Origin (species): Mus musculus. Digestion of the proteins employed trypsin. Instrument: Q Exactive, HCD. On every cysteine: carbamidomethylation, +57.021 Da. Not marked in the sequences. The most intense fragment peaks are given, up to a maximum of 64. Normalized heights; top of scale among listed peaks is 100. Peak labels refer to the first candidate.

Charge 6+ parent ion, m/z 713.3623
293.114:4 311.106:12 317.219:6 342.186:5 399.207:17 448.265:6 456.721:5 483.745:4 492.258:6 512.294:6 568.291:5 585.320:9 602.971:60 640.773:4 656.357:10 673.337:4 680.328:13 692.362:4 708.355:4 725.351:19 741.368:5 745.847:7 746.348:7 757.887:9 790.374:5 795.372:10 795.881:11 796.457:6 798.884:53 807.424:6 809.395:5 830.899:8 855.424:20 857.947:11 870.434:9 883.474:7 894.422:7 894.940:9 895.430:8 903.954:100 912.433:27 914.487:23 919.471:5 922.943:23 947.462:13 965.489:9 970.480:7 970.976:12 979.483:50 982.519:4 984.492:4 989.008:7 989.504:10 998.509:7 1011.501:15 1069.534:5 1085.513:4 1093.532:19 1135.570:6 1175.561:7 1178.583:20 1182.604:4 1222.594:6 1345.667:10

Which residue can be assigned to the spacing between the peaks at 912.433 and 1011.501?
Peak-to-peak difference 99.068; matches valine (V), residue mass 99.068.

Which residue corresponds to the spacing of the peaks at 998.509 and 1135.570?
The observed gap, 137.061, agrees with the residue mass of histidine (H), 137.059.

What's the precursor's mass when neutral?
Neutral mass: 4274.130 Da; formula: (m/z − 1.00728) × 6.

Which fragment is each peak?
903.954 y16++ | 602.971 y16+++ | 798.884 y14++ | 979.483 b19++ | 912.433 b10 | 922.943 b18++ | 1178.583 b23++ | 725.351 y13++ | 1093.532 b21++ | 399.207 internal-GIPM | 1011.501 b11 | 970.976 b19-NH3++ | 656.357 y6 | 989.504 y18++ 13C | 894.940 y16-H2O++ | 585.320 y5 | 970.480 b19-H2O++ | 989.008 y18++ | 894.422 b17++ | 998.509 y9 | 1135.570 y10 | 317.219 y3 | 512.294 internal-PMIGI | 456.721 b10++ | 741.368 b8 | 342.186 internal-IPM | 1069.534 prec++++ | 568.291 y10++ | 790.374 y14-NH3++ | 293.114 internal-YE

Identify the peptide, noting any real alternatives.
AFVTHGGANGVYEAIYHGIPMIGIPLFGEQHDNIAHMVAK (confidence 0.99)

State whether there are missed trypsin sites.
Count: 0.